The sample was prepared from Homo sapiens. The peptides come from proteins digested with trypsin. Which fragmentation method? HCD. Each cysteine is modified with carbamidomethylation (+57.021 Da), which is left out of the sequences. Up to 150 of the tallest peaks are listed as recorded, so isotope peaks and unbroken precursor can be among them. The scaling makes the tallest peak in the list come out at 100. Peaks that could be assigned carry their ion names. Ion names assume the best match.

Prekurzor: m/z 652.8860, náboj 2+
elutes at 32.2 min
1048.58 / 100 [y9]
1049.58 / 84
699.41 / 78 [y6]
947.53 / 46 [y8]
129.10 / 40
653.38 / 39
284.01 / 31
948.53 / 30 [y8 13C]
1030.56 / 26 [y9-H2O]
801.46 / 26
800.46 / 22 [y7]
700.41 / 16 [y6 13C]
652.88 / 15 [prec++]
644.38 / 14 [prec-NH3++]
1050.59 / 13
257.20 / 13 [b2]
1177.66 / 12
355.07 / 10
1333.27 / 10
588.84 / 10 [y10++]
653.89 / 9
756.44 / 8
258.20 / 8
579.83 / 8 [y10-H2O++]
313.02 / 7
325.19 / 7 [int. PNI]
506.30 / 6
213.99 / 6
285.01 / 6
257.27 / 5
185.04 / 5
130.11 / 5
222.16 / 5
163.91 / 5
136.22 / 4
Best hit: KKTFTPNIISR, very strong
Modified residues: none; Error: -2.9 ppm; From protein: DNA-directed RNA polymerase III subunit RPC4 (POLR3D, P05423); Location: 55-65; Species: Homo sapiens; Neutral mass: 1303.757 Da; Residues the ladder does not order: P6-R11